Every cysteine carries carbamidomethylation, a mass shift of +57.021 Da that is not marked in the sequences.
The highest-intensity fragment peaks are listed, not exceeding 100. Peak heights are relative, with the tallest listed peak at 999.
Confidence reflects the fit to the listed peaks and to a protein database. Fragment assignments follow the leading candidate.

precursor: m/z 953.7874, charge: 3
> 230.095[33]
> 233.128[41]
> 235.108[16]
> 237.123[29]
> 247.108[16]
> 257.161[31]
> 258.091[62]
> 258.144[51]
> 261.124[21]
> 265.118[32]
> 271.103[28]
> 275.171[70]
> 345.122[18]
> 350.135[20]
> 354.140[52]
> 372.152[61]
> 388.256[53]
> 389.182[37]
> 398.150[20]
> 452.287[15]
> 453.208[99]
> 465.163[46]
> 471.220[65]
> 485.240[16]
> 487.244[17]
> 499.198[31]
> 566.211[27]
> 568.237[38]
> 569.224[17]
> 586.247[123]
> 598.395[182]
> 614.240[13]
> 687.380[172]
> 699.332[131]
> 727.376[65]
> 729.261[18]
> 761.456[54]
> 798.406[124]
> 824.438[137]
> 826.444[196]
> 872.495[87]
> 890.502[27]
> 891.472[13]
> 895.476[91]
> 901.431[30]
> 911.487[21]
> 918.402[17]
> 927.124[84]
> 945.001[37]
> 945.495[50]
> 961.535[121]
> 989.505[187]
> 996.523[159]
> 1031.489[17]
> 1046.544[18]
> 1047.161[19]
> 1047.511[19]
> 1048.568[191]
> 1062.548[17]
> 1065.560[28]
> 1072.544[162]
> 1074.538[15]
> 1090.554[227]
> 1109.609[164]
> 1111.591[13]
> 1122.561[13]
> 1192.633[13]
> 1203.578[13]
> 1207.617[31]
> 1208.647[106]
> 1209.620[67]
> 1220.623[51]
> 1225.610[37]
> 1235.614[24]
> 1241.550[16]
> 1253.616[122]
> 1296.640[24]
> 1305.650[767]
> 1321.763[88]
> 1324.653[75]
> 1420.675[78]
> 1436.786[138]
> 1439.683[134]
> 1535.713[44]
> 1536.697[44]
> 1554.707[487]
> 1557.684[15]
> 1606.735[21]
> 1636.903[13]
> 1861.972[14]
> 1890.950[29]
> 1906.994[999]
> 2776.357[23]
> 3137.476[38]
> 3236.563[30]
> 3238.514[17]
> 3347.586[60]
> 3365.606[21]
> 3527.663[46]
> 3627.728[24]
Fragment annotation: 275.17 is y2 | 388.26 is y3 | 598.40 is y5 | 761.46 is y6 | 890.50 is y7 | 961.54 is y8 | 1048.57 is y9 | 1305.65 is y11 | 1420.68 is y12 | 1535.71 is y13 | 1606.74 is y14 | 727.38 is b6 | 826.44 is b7 | 989.51 is b8 | 1090.55 is b9 | 1253.62 is b10 | 1324.65 is b11 | 1439.68 is b12 | 1554.71 is b13 | 257.16 is y2-H2O | 258.14 is y2-NH3 | 872.50 is y7-H2O | 1072.54 is b9-H2O | 1235.61 is b10-H2O | 1536.70 is b13-H2O | 230.10 is int(PC-CO) | 233.13 is int(YP-CO) | 235.11 is int(YA) | 237.12 is int(YT-CO) | 247.11 is int(YT-H2O) | 258.09 is int(PC) | 261.12 is int(YP) | 265.12 is int(YT) | 345.12 is int(PCS) | 350.14 is int(YAD) | 452.29 is int(PLIQ) | 465.16 is int(YADD)
Possible sequences:
1. VVDREQVYTYADDPCSAT(fo)YPLIQK - good
Modified residues: formylation on T18 | Mass error: -1.0 ppm | Intensity explained: 49% | Precursor neutral mass: 2858.340 Da | Stretches of unproven order: V1-Q6, P14-C15, P20-L21, Q23-K24

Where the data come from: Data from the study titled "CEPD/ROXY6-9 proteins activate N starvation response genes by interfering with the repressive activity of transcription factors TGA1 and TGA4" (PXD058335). Material from Arabidopsis thaliana was analysed. Experimental condition: strain: Col-0; material: root; treatment: biotin 150 µM, 1 h; extract: streptavidin pull-down of biotinylated proteins. The proteins had been digested by trypsin. Acquisition instrument: Q Exactive HF. Fragment m/z values are singly charged equivalents where a charge could be assigned, and as recorded otherwise.